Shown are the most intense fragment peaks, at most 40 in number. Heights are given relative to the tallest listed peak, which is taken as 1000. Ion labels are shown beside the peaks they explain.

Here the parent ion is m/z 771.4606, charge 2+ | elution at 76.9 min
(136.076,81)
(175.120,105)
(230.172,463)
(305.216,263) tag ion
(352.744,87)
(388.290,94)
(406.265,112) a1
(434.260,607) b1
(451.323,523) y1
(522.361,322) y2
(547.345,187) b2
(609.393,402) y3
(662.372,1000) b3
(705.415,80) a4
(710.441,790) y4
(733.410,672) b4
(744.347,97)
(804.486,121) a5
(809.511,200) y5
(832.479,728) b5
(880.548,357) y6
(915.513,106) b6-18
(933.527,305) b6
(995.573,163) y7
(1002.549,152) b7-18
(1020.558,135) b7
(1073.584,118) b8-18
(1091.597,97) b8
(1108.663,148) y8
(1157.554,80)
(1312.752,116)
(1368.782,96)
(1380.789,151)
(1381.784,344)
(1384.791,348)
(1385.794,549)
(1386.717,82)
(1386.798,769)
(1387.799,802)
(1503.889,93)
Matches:
* (+304.21)-ELDAVTSAK(+304.21) (prob. 99%)
Formula: C55[13C]14H118N12[15N]4O22
Precursor mass error: +7.1 ppm
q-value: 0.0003
From protein: GRIP and coiled-coil domain-containing protein 2 (Gcc2, Q8CHG3)
Protein positions: 837-845
Organism: Mus musculus
Precursor neutral mass: 1540.907 Da
Residues the ladder does not order: none

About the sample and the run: The sample originates from Mus musculus. Experimental condition: run type: fraction series; material: cerebellum; fraction: 64. The protein sample was treated with trypsin for digestion. The spectra come from Orbitrap Exploris 480, and fragmentation was by HCD.